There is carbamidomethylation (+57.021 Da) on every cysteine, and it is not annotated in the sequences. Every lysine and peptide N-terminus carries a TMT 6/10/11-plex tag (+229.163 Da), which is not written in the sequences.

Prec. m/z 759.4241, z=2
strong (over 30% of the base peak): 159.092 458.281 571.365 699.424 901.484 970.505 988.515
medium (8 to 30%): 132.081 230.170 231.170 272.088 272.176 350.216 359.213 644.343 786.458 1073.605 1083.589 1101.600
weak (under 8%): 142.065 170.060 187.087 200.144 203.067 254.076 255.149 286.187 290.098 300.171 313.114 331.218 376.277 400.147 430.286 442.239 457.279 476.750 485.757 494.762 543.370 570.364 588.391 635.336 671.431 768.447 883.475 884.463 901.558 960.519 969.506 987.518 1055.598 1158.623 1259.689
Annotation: 231.170 (y_2+ +LV), 359.213 (b_1+ +E), 458.281 (b_2+ +V), 571.365 (b_3+ +I), 699.424 (b_4+ +Q), 786.458 (b_5+ +S), 901.484 (b_6+ +D), 988.515 (b_7+ +S), 1101.600 (b_8+ +L), 768.447 (b_5-H2O+), 883.475 (b_6-H2O+), 884.463 (b_6-NH3+), 970.505 (b_7-H2O+), 1083.589 (b_8-H2O+), 331.218 (a_1+), 430.286 (a_2+), 543.370 (a_3+), 671.431 (a_4+), 960.519 (a_7+), 1073.605 (a_8+), 203.067 (int. SD), 272.088 (int. SDS-H2O), 272.176 (int. LW-CO), 290.098 (int. SDS), 300.171 (int. LW), 159.092 (immonium W), 230.170 (tag ion)
Match: EVIQSDSLWLV
Conf.: 0.99
PTMs: only the fixed ones
Intensity explained: 85%
Source protein: Protein disulfide-isomerase A6 (PDIA6, Q15084)
Position in protein: 38-48
Organism: Homo sapiens
Measured neutral mass: 1516.834 Da
Order not fixed by the main ion series: L10-V11

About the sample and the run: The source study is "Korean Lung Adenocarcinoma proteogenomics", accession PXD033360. Taxonomy: Homo sapiens. Sample details: material: lung tissue; clinical group: never-smoker lung adenocarcinoma without EGFR or ALK alteration; extract: tryptic peptides, high-pH reversed-phase fraction, global proteome; fraction: 13. Digestion was done with trypsin. Run on Q Exactive, fragmented with HCD.